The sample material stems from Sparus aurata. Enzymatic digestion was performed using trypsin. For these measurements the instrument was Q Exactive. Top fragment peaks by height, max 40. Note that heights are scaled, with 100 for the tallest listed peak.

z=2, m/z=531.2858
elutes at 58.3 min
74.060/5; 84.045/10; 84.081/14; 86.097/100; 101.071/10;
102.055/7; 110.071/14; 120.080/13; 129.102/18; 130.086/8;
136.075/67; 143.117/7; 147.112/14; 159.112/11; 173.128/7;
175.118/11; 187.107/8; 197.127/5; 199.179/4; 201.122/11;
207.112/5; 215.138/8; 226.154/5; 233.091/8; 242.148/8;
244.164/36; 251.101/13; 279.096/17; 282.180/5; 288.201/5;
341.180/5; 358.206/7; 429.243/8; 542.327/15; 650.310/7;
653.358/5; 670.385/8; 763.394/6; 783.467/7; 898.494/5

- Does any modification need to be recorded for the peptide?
  No modifications to list.

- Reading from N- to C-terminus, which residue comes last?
  Lysine, symbol K.

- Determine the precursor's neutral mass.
  With 1.00728 as the proton mass, (m/z − 1.00728) × 2 = 1060.557 Da.

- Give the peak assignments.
    147.112 y1
  244.164 y2
  358.206 y3
  429.243 y4
  542.327 y5
  670.385 y6
  783.467 y7
  898.494 y8
  279.096 b2
  129.102 y1-H2O
  130.086 y1-NH3
  226.154 y2-H2O
  341.180 y3-NH3
  653.358 y6-NH3
  251.101 a2
  242.148 int. LQ
  84.045 Q-NH3 immonium
  84.081 K-NH3 immonium
  86.097 L/I immonium
  101.071 Q immonium
  136.075 Y immonium

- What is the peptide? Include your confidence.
  YDLQLANPK, near certain, 99%

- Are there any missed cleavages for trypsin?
  No, none.

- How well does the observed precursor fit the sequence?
  Against the calculated m/z of 531.2849, the error is +1.6 ppm.